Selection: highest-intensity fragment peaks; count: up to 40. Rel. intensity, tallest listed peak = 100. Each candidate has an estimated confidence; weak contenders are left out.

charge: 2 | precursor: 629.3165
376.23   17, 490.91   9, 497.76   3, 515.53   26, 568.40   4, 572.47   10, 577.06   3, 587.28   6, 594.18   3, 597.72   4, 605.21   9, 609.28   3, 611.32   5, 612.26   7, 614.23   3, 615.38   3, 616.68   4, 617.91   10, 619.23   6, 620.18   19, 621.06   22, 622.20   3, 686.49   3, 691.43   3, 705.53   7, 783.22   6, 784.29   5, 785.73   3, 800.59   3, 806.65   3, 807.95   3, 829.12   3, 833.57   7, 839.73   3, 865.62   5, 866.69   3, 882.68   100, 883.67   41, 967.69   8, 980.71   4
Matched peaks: 572.47 -> y5, 882.68 -> y9, 515.53 -> y10++ +M[Oxidation], 376.23 -> b3 +DLM[Oxidation], 587.28 -> b6 +PGG, 686.49 -> b7 +V, 800.59 -> b8 +N, 865.62 -> y9-NH3, 967.69 -> b10-NH3, 620.18 -> precursor-H2O++, 866.69 -> y9-NH3 isotope, 883.67 -> y9 isotope
Candidate sequences:
1. DLM[Oxidation]PGGVNSPVR, probability 98%
Modified residues: oxidation on M3 | Molecular formula: C52H88N16O18S | Backbone bonds with an ion: 5 of 11 | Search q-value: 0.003 | Observed mass: 1256.618 Da

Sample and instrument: Source species: Selaginella moellendorffii. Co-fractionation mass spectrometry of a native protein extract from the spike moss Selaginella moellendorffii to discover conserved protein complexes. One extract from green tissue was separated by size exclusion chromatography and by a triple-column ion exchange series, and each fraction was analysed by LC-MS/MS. Experimental condition: run type: fraction series; material: green tissue; extract: native protein extract, size exclusion chromatography; fraction: SEC fraction 26. The peptides result from digestion with trypsin. Spectra were acquired on Orbitrap Fusion Lumos. Fragment masses are of low resolution, good to about 0.5 m/z.